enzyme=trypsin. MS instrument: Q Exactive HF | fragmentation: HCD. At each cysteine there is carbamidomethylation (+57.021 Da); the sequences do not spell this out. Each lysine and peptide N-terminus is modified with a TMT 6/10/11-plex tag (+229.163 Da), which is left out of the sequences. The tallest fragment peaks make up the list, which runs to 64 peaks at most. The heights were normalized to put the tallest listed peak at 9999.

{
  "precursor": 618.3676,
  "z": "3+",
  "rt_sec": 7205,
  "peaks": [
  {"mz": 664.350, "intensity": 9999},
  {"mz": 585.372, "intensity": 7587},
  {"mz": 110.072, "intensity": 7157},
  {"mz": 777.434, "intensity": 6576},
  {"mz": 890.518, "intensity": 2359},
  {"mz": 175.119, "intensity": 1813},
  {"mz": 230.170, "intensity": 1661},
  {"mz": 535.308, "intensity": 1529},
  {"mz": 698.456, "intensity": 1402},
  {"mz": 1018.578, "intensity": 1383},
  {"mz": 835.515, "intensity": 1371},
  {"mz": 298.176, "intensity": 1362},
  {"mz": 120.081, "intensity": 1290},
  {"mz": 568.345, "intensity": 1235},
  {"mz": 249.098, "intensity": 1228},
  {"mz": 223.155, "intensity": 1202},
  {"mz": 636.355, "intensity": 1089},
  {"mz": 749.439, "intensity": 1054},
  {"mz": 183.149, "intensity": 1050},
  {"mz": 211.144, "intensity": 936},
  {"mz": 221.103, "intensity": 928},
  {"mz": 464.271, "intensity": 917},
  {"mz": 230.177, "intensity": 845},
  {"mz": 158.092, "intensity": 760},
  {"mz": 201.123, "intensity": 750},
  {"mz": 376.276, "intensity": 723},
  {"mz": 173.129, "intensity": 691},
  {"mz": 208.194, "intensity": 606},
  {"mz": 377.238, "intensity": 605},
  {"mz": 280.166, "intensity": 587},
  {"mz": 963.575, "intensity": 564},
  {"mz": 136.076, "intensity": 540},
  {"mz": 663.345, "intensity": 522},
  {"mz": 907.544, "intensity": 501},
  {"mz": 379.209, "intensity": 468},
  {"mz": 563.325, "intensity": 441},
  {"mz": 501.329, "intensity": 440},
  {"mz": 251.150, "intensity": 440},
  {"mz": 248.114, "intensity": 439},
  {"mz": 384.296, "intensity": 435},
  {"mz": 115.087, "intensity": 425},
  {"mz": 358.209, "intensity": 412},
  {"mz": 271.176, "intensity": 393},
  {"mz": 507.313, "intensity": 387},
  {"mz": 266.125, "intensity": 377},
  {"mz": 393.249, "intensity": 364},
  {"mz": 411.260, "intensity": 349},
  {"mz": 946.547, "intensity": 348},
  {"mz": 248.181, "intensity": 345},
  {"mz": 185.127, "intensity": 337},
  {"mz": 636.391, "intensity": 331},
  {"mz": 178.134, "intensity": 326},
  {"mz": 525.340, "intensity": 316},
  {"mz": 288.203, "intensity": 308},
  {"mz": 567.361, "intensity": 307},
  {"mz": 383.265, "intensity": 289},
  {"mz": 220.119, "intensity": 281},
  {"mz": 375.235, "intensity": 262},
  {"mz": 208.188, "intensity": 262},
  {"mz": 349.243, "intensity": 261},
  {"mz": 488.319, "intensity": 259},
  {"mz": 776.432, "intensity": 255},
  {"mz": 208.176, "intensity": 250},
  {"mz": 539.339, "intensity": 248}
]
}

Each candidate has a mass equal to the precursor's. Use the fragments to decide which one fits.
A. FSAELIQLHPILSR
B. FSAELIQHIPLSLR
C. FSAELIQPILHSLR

B, which is FSAELIQHIPLSLR. Count the b and y ions that match: 13 for A, 15 for B and 12 for C.

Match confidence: 99%
Fragment ions: imm. H = 110.07, imm. F = 120.08, y1-NH3 = 158.09, internal LS-CO = 173.13, y1 = 175.12, internal IP-CO = 183.15, internal LS = 201.12, internal IP = 211.14, internal HI-CO = 223.16, whole tag = 230.17, internal HI = 251.15, internal QH = 266.13, y2-NH3 = 271.18, internal PLS-H2O = 280.17, y2 = 288.20, internal PLS = 298.18, a1 = 349.24, y3-NH3 = 358.21, y3 = 375.24, b1 = 377.24, internal IQH = 379.21, internal IPLS = 411.26, b2 = 464.27, y4 = 488.32, a3 = 507.31, b3 = 535.31, y5-H2O = 567.36, y5-NH3 = 568.35, y5 = 585.37, a4 = 636.36, b4 = 664.35, y6 = 698.46, a5 = 749.44, b5 = 777.43, y7 = 835.52, b6 = 890.52, y8-NH3 = 946.55, y8 = 963.58, b7 = 1018.58